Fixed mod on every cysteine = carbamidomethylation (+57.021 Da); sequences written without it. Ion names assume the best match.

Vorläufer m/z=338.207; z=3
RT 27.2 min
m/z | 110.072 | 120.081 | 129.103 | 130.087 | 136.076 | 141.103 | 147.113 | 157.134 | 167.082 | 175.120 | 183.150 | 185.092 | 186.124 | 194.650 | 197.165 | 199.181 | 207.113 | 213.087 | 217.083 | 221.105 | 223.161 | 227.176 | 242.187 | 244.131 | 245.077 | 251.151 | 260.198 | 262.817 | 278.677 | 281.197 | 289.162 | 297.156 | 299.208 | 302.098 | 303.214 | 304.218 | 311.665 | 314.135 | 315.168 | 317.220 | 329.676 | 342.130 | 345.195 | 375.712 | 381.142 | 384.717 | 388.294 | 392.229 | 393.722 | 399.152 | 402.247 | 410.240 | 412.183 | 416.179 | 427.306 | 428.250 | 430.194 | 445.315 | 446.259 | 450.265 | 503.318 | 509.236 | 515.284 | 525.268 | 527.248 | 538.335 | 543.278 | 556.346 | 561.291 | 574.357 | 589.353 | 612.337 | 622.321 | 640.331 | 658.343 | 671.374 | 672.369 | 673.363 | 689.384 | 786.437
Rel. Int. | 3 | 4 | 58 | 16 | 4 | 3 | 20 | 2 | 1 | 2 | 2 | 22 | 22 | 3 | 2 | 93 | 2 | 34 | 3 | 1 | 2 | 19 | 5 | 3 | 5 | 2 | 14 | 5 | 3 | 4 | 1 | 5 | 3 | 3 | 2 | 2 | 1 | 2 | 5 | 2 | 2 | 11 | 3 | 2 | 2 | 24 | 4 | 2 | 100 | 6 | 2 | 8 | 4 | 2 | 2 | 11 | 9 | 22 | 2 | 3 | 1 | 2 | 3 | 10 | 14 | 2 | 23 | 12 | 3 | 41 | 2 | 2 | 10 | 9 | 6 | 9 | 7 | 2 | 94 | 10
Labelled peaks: 147.113: y1 +K, 260.198: y2 +L, 388.294: y3 +K, 194.650: y3++, 445.315: y4 +G, 223.161: y4++, 574.357: y5 +E, 689.384: y6 +D, 345.195: y6++, 786.437: y7 +P, 393.722: y7++, 262.817: y7+++, 450.265: y8++ +L, 227.176: b2 +IL, 129.103: y1-H2O, 130.087: y1-NH3, 242.187: y2-H2O, 427.306: y4-H2O, 556.346: y5-H2O, 278.677: y5-H2O++, 671.374: y6-H2O, 384.717: y7-H2O++, 199.181: a2, 185.092: PD-CO internal, 186.124: GK internal, 213.087: PD internal, 217.083: DE-CO internal, 245.077: DE internal, 297.156: EGK-H2O internal, 299.208: GKL internal, 302.098: DEG internal, 315.168: EGK internal, 342.130: PDE internal, 399.152: PDEG internal, 428.250: EGKL internal, 430.194: DEGK internal, 527.248: PDEGK internal, 640.331: PDEGKL internal
Candidate peptides:
#1 ILPDEGKLK	99%
Elemental formula: C46H81N11O14; Calculated mass: 1011.5964 Da; Intensity explained: 84%; Backbone bonds with an ion: 8 of 8; Residues the ladder does not order: none

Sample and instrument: The material is from Homo sapiens. Fragmentation | HCD.